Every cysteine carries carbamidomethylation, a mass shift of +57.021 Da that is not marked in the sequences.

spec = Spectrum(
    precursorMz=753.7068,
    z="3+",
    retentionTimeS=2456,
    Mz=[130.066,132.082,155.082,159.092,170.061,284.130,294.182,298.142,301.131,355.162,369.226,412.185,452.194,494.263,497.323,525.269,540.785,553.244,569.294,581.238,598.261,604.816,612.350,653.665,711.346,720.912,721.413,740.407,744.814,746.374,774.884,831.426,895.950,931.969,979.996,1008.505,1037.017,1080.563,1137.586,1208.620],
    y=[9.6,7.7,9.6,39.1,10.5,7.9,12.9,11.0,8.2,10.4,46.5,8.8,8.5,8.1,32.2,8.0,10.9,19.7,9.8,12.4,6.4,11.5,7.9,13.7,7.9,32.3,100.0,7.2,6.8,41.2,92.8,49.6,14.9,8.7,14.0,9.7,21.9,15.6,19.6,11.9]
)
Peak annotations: 369.226 (y3 +PPR); 497.323 (y4 +K); 612.350 (y5 +D); 740.407 (y6 +Q); 1080.563 (y9 +PGW); 540.785 (y9++); 1137.586 (y10 +G); 569.294 (y10++); 1208.620 (y11 +A); 604.816 (y11++); 746.374 (y14++ +PGE); 774.884 (y15++ +G); 831.426 (y16++ +L); 895.950 (y17++ +E); 979.996 (y19++ +PA); 653.665 (y19+++); 1008.505 (y20++ +G); 1037.017 (y21++ +G); 301.131 (b3 +WGG); 598.261 (b6 +PAE); 711.346 (b7 +L); 155.082 (internal GP); 298.142 (internal PAE); 355.162 (internal GPAE); 412.185 (internal PGEAG); 159.092 (immonium W)
Proposed sequence: WGGPAELGPGEAGPGWQDKPPR, confident
PTMs: none; Formula: C102H147N29O30; Theoretical neutral mass: 2258.0869 Da; Precursor error: +5.2 ppm; Protein match: Protein Smaug homolog 2 (SAMD4B, Q5PRF9); Position in protein: 175-196; Taxon: Homo sapiens; Measured neutral mass: 2258.099 Da

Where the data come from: Species sampled: Homo sapiens. Fragmentation: HCD.